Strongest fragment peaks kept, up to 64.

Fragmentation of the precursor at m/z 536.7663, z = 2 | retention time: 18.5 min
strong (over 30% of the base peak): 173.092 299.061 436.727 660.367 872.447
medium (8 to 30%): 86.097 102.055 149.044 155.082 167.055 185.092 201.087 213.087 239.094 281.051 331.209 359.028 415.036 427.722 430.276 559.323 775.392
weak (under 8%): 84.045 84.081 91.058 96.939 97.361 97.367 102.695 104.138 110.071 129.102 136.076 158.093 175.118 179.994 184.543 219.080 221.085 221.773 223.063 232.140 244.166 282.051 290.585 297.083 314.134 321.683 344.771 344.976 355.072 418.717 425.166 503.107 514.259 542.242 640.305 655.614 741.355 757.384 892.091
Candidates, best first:
1) AEPDTEVVGR | confident, 99%
Modified residues: none
Chemical formula: C44H73N13O18
Matched intensity: 54%
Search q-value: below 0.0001
Protein: Extracellular solute-binding protein, family 1 (Pden_4658, A1BB25)
Location: 401-410
Organism: Paracoccus denitrificans
Observed mass: 1071.518 Da
Order not fixed by the main ion series: A1-E2
Peak identities: 84.045 Imm-E-H2O, 102.055 Imm-E, 158.093 y1-NH3+, 173.092 a2+, 175.118 y1+, 185.092 internal PD-CO, 201.087 b2+, 213.087 internal PD, 232.140 y2+, 314.134 internal PDT, 321.683 y6-H2O++, 331.209 y3+, 427.722 y8-H2O++, 430.276 y4+, 436.727 y8++, 542.242 internal PDTEV, 559.323 y5+, 660.367 y6+, 757.384 y7-H2O+, 775.392 y7+, 872.447 y8+

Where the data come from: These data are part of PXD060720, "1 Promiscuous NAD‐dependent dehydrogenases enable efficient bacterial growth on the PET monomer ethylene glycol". The origin of the sample is Paracoccus denitrificans SD1. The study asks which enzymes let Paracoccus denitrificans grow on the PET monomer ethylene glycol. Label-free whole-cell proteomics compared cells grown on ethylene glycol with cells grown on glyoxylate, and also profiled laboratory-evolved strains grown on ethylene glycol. Digestion of the proteins employed trypsin. Instrument used: Orbitrap Exploris 480. Fragmentation used: HCD.